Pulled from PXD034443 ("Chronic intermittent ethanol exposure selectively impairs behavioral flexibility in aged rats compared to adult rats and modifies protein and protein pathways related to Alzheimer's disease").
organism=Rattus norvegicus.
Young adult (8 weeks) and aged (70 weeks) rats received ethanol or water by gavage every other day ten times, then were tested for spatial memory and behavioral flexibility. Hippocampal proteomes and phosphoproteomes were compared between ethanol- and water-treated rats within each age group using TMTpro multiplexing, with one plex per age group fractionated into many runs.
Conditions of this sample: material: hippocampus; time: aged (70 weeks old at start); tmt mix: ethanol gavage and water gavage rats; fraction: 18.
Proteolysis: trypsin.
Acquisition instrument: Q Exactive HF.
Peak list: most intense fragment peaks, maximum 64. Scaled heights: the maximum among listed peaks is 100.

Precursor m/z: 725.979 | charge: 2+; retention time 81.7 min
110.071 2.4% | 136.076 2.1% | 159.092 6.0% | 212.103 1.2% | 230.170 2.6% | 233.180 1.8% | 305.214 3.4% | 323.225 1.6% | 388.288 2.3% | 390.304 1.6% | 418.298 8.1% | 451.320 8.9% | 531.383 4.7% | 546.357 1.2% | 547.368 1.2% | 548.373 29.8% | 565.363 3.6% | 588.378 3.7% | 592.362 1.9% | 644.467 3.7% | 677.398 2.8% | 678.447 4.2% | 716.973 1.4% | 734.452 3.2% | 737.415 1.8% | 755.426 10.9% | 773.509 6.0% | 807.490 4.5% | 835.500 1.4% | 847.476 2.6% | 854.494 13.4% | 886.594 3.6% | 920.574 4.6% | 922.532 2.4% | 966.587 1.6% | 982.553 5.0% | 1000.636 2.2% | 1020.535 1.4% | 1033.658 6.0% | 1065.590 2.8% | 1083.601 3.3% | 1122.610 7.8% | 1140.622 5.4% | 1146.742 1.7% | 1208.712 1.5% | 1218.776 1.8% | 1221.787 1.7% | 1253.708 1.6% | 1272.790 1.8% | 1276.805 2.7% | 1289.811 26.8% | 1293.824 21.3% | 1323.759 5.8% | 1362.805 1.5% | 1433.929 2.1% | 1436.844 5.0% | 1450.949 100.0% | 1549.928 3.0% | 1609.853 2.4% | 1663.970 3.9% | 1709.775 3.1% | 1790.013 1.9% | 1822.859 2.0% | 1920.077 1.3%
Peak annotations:
451.32  y1
565.36  y2
678.45  y3
807.49  y4
920.57  y5
1033.66  y6
418.30  b1
531.38  b2
644.47  b3
773.51  b4
886.59  b5
1000.64  b6
390.30  a1
716.97  prec-18(2+)
1450.95  prec
305.21  whole tag
Possible peptides:
1) (+304.21)-LLLELNK(+304.21) (confidence 65%)
2) (+304.21)-LLLEINK(+304.21) (confidence 35%)